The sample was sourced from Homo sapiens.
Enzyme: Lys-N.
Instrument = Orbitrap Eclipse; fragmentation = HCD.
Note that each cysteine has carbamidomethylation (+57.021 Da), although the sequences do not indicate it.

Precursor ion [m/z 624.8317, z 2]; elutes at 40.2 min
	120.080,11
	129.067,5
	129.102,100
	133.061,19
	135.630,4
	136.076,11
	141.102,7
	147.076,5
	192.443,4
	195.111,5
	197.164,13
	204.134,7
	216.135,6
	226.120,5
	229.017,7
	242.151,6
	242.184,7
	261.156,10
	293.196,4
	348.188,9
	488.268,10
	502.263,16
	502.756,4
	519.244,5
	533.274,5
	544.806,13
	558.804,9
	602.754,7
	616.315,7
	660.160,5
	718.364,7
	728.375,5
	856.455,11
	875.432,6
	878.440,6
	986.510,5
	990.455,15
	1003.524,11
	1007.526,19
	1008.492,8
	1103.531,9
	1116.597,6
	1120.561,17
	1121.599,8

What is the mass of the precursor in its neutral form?
It comes to 1247.649 Da, via (m/z − 1.00728) × 2.

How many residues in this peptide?
Peptide length = 10 residues.

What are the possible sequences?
{"KIEERAEFLN": "very strong, 99%"}

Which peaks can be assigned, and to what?
mz,ion
120.08,Imm-F
133.06,y1
242.18,b2
502.26,b8++
558.80,b9++
616.32,prec-NH3++
856.46,b7
878.44,y7
986.51,b8-NH3
990.46,y8-NH3
1003.52,b8
1103.53,y9-NH3
1116.60,b9
1120.56,y9